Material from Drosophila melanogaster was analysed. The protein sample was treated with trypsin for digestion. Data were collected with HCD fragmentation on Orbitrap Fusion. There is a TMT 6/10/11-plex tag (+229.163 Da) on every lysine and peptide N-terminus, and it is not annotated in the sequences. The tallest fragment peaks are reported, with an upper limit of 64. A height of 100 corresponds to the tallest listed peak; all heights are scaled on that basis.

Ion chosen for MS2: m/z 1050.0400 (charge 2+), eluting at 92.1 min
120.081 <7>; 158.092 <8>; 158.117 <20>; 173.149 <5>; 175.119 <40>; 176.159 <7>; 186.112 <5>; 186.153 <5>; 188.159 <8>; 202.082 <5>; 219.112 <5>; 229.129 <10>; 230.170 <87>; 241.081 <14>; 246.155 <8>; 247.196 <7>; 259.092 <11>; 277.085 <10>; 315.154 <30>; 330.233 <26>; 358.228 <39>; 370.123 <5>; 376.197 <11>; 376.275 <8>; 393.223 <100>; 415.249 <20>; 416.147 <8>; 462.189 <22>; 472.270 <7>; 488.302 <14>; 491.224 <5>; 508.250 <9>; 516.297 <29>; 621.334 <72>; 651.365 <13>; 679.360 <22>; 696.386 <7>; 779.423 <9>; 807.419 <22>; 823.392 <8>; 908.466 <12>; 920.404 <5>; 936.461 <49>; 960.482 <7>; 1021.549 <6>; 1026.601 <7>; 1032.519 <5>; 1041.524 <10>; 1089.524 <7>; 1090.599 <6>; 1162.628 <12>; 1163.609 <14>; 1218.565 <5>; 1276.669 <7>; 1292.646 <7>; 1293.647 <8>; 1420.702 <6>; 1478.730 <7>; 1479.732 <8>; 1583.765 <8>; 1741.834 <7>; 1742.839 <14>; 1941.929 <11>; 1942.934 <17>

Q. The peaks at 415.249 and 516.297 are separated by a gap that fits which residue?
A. The spacing of 101.048 matches threonine (T), whose residue mass is 101.048.

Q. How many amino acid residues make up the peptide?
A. The peptide is 16 residues long.

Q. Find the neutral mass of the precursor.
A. 2098.065 Da, from (m/z − 1.00728) × 2.

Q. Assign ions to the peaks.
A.
120.08 → imm F
158.09 → y(1)-NH3
175.12 → y(1)
202.08 → internal NS
219.11 → internal FA
229.13 → y(2)-NH3
230.17 → whole tag
246.16 → y(2)
330.23 → a(1)
358.23 → b(1)
376.20 → y(3)-NH3
393.22 → y(3)
415.25 → b(2)
488.30 → a(3)
491.22 → y(4)-NH3
508.25 → y(4)
516.30 → b(3)
621.33 → y(5)
651.37 → a(4)
679.36 → b(4)
779.42 → a(5)
807.42 → b(5)
823.39 → y(7)
908.47 → a(6)
920.40 → y(8)-NH3
936.46 → b(6)
1032.52 → b(7)-NH3
1041.52 → prec-NH3²⁺
1162.63 → b(8)
1163.61 → y(10)
1276.67 → b(9)
1292.65 → y(11)
1293.65 → y(11)+i
1420.70 → y(12)
1478.73 → b(11)
1479.73 → b(11)+i
1583.77 → y(13)
1741.83 → y(15)
1742.84 → y(15)+i

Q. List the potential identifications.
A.
  QGTYQELINSDLDFAR (prob. 90%)